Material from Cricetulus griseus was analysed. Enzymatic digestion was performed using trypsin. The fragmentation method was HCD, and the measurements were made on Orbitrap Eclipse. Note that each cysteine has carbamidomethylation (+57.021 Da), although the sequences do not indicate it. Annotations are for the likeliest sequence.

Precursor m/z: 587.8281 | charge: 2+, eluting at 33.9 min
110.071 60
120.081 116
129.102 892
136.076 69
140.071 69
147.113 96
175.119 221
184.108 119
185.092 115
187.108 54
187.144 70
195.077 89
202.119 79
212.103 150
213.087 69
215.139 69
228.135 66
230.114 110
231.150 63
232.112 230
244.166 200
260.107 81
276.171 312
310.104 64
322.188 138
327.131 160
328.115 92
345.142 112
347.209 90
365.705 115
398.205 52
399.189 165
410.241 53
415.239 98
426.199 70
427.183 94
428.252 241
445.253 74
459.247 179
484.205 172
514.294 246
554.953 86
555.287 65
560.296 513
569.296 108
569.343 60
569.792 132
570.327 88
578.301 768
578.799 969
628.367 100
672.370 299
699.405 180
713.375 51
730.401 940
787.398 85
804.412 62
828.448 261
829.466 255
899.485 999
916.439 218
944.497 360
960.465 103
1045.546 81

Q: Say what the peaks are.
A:
147.113,y1
244.166,y2
428.252,y4
628.367,y6
699.405,y7
828.448,y8
899.485,y9
514.294,y10++
276.171,b2
347.209,b3
129.102,y1-H2O
410.241,y4-H2O
120.081,imm F

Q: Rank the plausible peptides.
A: FKAEASLPSPK - 0.99
Probably co-isolated: QTDVGITHFR [z=2] - y1 175.119, b2 230.114, y2 322.188, b3 345.142, y3 459.247, y4 560.296, y6 730.401, y7 829.466, y8 944.497, y9 1045.546